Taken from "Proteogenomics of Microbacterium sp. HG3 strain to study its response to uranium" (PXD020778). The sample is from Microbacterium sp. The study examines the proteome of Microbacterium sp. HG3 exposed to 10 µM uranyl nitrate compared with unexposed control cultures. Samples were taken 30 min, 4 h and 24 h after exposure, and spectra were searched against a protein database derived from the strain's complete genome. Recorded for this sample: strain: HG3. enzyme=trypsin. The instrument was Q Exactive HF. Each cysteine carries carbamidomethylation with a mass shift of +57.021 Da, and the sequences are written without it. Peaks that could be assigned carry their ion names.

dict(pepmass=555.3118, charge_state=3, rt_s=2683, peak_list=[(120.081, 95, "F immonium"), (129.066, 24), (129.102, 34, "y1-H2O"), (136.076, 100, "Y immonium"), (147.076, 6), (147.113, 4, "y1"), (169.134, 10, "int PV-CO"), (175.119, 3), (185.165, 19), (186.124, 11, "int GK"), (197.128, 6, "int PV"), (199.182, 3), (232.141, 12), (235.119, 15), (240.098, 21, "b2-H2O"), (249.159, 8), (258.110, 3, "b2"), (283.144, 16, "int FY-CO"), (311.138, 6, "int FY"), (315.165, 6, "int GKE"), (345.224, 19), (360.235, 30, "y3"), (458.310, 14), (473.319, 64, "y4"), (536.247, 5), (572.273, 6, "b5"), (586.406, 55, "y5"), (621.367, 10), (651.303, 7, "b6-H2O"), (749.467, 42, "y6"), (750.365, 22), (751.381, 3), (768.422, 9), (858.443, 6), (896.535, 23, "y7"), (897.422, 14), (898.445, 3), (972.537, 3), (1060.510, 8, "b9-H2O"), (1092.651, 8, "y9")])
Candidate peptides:
#1 EQGKEPVFYLIGRK [99%]
Monoisotopic mass: 1662.9093 Da
Cleavages seen: 8 of 13
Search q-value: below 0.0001
Order not fixed by the main ion series: E1-Q2, G3-E5, P6-V7, G12-R13